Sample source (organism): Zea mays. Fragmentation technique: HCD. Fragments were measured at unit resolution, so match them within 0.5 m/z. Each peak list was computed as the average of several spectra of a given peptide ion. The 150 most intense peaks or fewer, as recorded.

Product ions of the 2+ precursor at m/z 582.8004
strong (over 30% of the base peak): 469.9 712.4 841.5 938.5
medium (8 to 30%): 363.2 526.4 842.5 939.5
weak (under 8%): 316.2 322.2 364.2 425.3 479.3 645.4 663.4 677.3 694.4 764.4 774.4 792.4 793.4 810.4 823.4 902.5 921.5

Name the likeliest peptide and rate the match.
LLPEWYSEK - 0.99

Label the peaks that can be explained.
363.2 y3
364.2 y3 isotope
469.9 y7^2
526.4 y4
694.4 y5-18
712.4 y5
774.4 a6
823.4 y6-18
841.5 y6
842.5 y6 isotope
921.5 y7-17
938.5 y7
939.5 y7 isotope

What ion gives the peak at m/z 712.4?
Peak m/z 712.4 -> y5: the last 5 residues (WYSEK), charge 1+.

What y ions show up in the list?
y3, y4, y5, y6 and y7.